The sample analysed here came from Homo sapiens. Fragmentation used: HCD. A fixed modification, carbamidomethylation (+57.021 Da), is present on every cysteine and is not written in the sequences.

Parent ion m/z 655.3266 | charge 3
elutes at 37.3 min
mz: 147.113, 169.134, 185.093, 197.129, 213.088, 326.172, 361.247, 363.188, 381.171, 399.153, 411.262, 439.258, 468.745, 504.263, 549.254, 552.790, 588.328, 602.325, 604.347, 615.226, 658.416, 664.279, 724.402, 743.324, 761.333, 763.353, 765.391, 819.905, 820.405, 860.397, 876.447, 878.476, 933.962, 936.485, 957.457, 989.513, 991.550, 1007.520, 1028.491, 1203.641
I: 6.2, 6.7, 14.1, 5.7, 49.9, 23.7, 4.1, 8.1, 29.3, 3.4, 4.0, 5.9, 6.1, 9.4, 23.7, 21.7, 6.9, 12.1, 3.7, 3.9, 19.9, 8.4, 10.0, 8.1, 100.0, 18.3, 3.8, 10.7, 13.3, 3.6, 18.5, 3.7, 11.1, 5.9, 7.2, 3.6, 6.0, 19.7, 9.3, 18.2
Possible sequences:
#1 PDLLERPDAPVPDGESEK 99%
Elemental formula: C84H134N22O32
Mass error: +2.3 ppm
Share of listed intensity explained: 88%
Source protein: WASH complex subunit 3 (WASHC3, Q9Y3C0)
Position in protein: 163-180
Taxon: Homo sapiens
Residues the ladder does not order: E5-R6, P7-D8, G14-E15, S16-E17
Identified fragments:
* 147.113 = y1
* 169.134 = internal PV-CO
* 185.093 = a2
* 197.129 = internal PV
* 213.088 = b2
* 326.172 = b3
* 363.188 = y3
* 381.171 = y7^2
* 399.153 = internal PDGE
* 411.262 = a4
* 439.258 = b4
* 468.745 = b8^2
* 504.263 = b9^2
* 549.254 = y5
* 552.790 = b10^2
* 602.325 = b11^2
* 615.226 = internal PDGESE
* 664.279 = y6
* 724.402 = b6
* 743.324 = y7-H2O
* 761.333 = y7
* 819.905 = y15^2
* 820.405 = y15^2 iso1
* 860.397 = y8
* 876.447 = y16^2
* 933.962 = y17^2
* 936.485 = b8
* 957.457 = y9
* 989.513 = b9-H2O
* 1007.520 = b9
* 1028.491 = y10
* 1203.641 = b11